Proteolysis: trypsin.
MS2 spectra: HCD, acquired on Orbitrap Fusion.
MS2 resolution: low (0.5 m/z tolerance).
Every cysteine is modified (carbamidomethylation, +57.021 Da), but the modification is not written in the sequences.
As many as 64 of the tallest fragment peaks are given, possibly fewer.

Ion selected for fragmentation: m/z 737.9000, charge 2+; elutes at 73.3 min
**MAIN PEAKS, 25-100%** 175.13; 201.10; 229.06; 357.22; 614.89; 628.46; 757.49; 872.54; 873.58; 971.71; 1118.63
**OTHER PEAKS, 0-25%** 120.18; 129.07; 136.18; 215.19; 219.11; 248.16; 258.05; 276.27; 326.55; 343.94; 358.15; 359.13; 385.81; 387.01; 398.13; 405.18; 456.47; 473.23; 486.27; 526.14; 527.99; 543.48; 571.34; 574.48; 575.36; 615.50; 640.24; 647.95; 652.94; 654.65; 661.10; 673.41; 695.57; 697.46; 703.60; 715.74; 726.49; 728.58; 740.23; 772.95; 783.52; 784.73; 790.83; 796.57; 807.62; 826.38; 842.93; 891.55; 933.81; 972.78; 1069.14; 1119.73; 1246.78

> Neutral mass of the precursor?
Computed: 1473.785 Da. Method: (m/z − 1.00728) × 2.

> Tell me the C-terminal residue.
Arginine, symbol R.

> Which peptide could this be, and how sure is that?
VEQFVDEGGLLLR
ID confidence: high

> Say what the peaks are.
- y1, 175.13
- y5, 571.34
- y6, 628.46
- y7, 757.49
- y8, 872.54
- y9, 971.71
- y10, 1118.63
- y11, 1246.78
- b2, 229.06
- b3, 357.22
- y11-H2O++, 614.89
- b4-H2O, 486.27
- a2, 201.10
- a5, 575.36
- F immonium, 120.18
- b3 13C, 358.15
- y8 13C, 873.58
- y9 13C, 972.78
- y10 13C, 1119.73

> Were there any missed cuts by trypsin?
No missed sites.

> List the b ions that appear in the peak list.
b2 and b3.

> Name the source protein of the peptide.
DUF4159 domain-containing protein (KEC54_08460, A0AAX3WLJ7), residues 392 to 404.

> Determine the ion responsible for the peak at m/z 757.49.
At m/z 757.49: y7, corresponding to the last 7 residues (EGGLLLR), charge 1+.